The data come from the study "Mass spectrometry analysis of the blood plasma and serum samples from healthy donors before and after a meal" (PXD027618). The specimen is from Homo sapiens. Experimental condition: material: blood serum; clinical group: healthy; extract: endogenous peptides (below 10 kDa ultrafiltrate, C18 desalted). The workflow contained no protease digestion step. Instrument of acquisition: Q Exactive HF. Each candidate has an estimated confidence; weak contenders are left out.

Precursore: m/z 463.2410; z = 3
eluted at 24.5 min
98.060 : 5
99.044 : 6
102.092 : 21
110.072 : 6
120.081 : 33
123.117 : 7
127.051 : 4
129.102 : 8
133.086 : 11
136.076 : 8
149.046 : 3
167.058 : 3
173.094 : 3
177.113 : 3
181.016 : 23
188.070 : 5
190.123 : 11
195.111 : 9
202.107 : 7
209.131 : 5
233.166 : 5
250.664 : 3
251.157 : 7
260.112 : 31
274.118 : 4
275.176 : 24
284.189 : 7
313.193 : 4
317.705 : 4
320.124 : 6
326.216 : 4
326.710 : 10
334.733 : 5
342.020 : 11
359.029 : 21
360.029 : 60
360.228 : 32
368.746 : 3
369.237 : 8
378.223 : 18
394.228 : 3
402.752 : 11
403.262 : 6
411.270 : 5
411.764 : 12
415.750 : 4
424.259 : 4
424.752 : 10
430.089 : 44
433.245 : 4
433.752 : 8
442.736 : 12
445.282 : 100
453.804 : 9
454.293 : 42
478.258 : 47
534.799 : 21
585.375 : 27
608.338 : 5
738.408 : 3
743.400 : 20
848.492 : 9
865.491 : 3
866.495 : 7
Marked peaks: y8²⁺ at 378.223, y9²⁺ at 442.736, y10²⁺ at 478.258, y11²⁺ at 534.799, y12²⁺ at 608.338, b3 at 320.124, y8-NH3 at 738.408, immonium F at 120.081
First choice: GDFLAEGGGVRGPR
How sure: very likely
Elemental formula: C59H94N20O19
Precursor error: +0.5 ppm
Intensity explained: 17%
From protein: Fibrinogen alpha chain (FGA, P02671)
Organism: Homo sapiens
Neutral mass: 1386.701 Da